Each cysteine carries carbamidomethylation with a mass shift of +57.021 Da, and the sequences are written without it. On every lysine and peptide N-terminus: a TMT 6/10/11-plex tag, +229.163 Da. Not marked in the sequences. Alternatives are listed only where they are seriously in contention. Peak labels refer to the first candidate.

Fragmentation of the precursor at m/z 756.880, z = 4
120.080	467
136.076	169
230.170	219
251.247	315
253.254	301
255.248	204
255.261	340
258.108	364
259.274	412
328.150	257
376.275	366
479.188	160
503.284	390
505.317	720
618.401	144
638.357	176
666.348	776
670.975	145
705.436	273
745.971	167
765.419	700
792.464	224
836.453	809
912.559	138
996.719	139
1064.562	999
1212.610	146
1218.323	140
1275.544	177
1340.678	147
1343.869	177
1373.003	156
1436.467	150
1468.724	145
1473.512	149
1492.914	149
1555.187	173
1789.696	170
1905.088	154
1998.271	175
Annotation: 376.275 (y(1)), 505.317 (y(2)), 618.401 (y(3)), 705.436 (y(4)), 792.464 (y(5)), 503.284 (b(2)), 666.348 (b(3)), 765.419 (b(4)), 836.453 (b(5)), 1064.562 (b(7)), 1340.678 (b(9)), 1468.724 (b(10)), 638.357 (a(3)), 258.108 (int(EQ)), 120.080 (Imm-F), 136.076 (Imm-Y), 230.170 (whole tag)
Leading candidate: LCYVALDFEQEMSTAASSSSLEK
Match confidence: 99%
PTMs: only the fixed ones | Calculated monoisotopic mass: 3023.4873 Da | Backbone bonds with an ion: 12 of 22 | Measured neutral mass: 3023.491 Da

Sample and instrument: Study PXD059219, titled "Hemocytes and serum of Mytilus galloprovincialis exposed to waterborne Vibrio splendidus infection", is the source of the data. The material is from Mytilus galloprovincialis. The protein sample was treated with trypsin for digestion. Measured on LTQ Orbitrap Elite.